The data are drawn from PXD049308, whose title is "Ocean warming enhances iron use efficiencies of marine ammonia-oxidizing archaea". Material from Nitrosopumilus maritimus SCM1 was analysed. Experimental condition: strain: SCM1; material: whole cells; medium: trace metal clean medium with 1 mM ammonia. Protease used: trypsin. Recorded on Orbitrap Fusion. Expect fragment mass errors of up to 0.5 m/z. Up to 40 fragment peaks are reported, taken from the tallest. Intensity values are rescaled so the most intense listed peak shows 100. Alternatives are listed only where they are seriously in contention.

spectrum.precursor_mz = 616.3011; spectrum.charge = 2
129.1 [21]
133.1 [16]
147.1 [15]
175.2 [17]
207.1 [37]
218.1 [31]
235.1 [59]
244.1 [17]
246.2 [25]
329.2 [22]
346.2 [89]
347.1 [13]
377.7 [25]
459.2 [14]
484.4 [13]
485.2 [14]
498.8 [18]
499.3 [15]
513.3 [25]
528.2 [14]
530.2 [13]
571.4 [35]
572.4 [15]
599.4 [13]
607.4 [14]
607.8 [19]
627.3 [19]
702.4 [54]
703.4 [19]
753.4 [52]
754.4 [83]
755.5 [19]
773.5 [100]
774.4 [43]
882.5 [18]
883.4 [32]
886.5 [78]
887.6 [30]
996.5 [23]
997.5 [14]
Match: C[Carbamidomethyl]GQLAMSTHVK
Chance of being right: 99%
Runners-up: none close
PTMs: carbamidomethylation on C1
Error: +2.2 ppm
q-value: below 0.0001
Source protein: Transcriptional regulator, ArsR family (Nmar_1352, A9A2K9)
Measured neutral mass: 1230.588 Da
Residues the ladder does not order: C1-G2, T8-H9
Fragment assignments: y(7) = 773.5, b(3) = 346.2, y(8) = 886.5, y(6) = 702.4, y(7) 13C = 774.4, y(5) = 571.4, b(2) = 218.1, y(8) 13C = 887.6, y(2) = 246.2, b(5)-17 = 513.3, y(9)-18 = 996.5, b(3)-17 = 329.2, y(1)-18 = 129.1, y(6) 13C = 703.4, y(9)-18^2 = 498.8, a(1) = 133.1, y(5) 13C = 572.4, y(1) = 147.1, b(4) = 459.2, prec-18^2 = 607.4, y(9)-18 13C = 997.5, y(4) = 484.4, b(5) = 530.2